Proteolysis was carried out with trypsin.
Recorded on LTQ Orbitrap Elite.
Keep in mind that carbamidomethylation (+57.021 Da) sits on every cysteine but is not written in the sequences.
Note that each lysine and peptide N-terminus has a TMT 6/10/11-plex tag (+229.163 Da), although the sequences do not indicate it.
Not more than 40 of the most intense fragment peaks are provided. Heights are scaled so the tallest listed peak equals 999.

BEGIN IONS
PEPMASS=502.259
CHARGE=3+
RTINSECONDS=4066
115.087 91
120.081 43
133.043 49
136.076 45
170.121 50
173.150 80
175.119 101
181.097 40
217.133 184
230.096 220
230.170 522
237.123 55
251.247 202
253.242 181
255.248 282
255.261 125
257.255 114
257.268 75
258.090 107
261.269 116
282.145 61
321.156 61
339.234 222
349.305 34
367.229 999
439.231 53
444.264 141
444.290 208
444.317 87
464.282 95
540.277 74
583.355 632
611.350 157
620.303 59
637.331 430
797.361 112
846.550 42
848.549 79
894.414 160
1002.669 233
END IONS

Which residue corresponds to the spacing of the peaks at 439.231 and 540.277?
Gap 101.046: threonine (T), residue mass 101.048.

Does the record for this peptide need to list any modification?
No, none.

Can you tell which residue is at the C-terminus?
Residue: arginine (R).

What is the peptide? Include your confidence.
1. HPFPCPTTYR | 99%

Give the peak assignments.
[(120.081, "imm. F"), (133.043, "imm. C(cam)"), (136.076, "imm. Y"), (175.119, "y1"), (230.096, "int(PC-CO)"), (230.170, "tag ion"), (258.090, "int(PC)"), (321.156, "y2-NH3"), (339.234, "a1"), (367.229, "b1"), (439.231, "y3"), (464.282, "b2"), (540.277, "y4"), (583.355, "a3"), (611.350, "b3"), (620.303, "y5-NH3"), (637.331, "y5"), (797.361, "y6"), (894.414, "y7")]

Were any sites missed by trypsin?
No.